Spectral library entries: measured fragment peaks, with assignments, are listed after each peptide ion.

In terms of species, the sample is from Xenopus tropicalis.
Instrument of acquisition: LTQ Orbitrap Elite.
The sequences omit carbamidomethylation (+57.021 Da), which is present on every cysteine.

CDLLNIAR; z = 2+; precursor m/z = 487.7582
70.0657 14
72.0813 26
84.0448 9
84.0811 12
86.0968 100 imm. L/I
101.0709 6
102.0551 4
104.0529 9
110.0715 7
112.0870 3 imm. R-NH3
116.0166 6
120.0808 15
129.1023 15
130.0861 5
133.0429 32 a1+
133.0605 4
136.0754 5
139.0498 5
143.1173 3
147.1126 10
157.0602 8
157.1330 5 internal-IA-CO
158.0922 5 y1-NH3+
159.0912 11
175.1186 30 y1+
185.0553 25
185.1280 5 internal-IA
185.1644 9
199.1802 5
200.1390 4 internal-LN-CO
201.1230 6
213.0872 4
228.1339 11 internal-LN
229.1315 6 y2-NH3+
230.0591 27
246.1556 15 y2+
248.0694 12 a2+
257.1603 3
258.0536 5 b2-H2O+
258.1433 6
259.0374 8
261.1550 6
276.0643 70 b2+
341.2174 7 internal-LLN
342.2093 4 y3-NH3+
343.1420 4
344.1241 6
359.2389 13 y3+
361.1534 7 a3+
372.1233 3
389.1483 32 b3+
445.2762 9
456.2580 8 y4-NH3+
473.2822 63 y4+
478.7510 4 parent-H2O++
484.2502 4
569.3369 4 y5-NH3+
586.3657 71 y5+
597.2779 4
631.3511 4
682.4278 4 y6-NH3+
699.4493 58 y6+
761.3961 5
814.4760 23 y7+
Chance of being right: 99%

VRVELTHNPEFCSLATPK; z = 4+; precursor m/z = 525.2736
147.1124 41 y1+
157.1329 6
173.1277 16 internal-SL-CO
175.1181 13
185.0545 6
185.1639 6
195.0754 6
201.1232 19 internal-SL
212.1023 6 internal-NP
215.1382 25 internal-LT
226.1184 49
226.1543 19 y2-H2O+
227.1026 22 internal-PE
243.1334 19 internal-EL
244.1648 100 y2+
276.0640 18
301.1865 5
307.1437 28
339.2056 22
345.2122 15 y3+
347.1011 22
374.1707 16 internal-PEF
389.2425 5
398.2398 35 y4-H2O+
406.2115 20
410.2400 7
416.2497 26 y4+
418.2448 20 b7++
446.2635 5
461.2633 6
466.2555 7 b8-H2O++
468.2438 7
475.2642 88 b8++
519.2958 14
529.3353 18 y5+
537.1992 6
538.2988 6
559.3450 17
574.3152 17
579.8005 7 b10-NH3++
581.3301 5
588.3091 72 b10++
589.3457 14
598.3595 7 y6-H2O+
616.3677 50 y6+
649.3454 5
650.2814 5
661.8450 13 b11++
675.3494 7
680.4098 5 b6-H2O+
684.3664 5
696.3615 7
698.4184 24 b6+
702.4326 12
762.3757 8
773.4797 15
776.3870 15
790.4537 5
820.3876 5
826.4411 5
835.4767 36 b7+
920.4515 6
949.5134 48 b8+
1038.4987 12
Chance of being right: 99%

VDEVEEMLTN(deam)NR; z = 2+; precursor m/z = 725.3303
102.0551 9 imm. E
104.0528 6 imm. M
110.0713 13
120.0806 3
129.1026 4
143.1177 3
169.0969 6
175.1187 9 y1+
183.1126 5
187.1073 10 a2+
201.1227 7 internal-EV-CO
211.1067 3 internal-EV-H2O
215.1019 34 b2+
217.0809 3 internal-TN(deam)
229.1173 9 internal-EV
231.1231 4
241.0820 1 internal-EE-H2O
245.0762 18 internal-DE
257.1390 3
259.0927 5 internal-EE
272.1346 7 y2-NH3+
272.1714 2
285.1339 4
289.1611 100 y2+
298.1380 2
316.1495 5 a3+
326.1344 5 b3-H2O+
329.1919 5
344.1444 48 b3+
358.1566 4 internal-EVE
386.1763 2 y3-H2O+
387.1608 2 y3-NH3+
397.2074 4
404.1880 15 y3+
415.2178 3 a4+
443.2147 5 b4+
445.1945 2
460.2317 2
473.1872 6 internal-DEVE
488.2069 2 y4-NH3+
505.1633 1
505.2342 18 y4+
572.2516 2 b5+
584.2151 2
602.2238 4
604.3561 1
618.3203 17 y5+
676.3055 1
676.7983 2
677.2992 3
701.2980 2 b6+
733.2576 1
749.3589 20 y6+
860.3809 3
878.4006 21 y7+
894.3497 2
971.3977 1
989.4361 6 y8-H2O+
990.4199 4 y8-NH3+
1007.4438 31 y8+
1106.5135 8 y9+
1235.5599 4 y10+
1350.5909 4 y11+
1351.5559 1
Chance of being right: 98%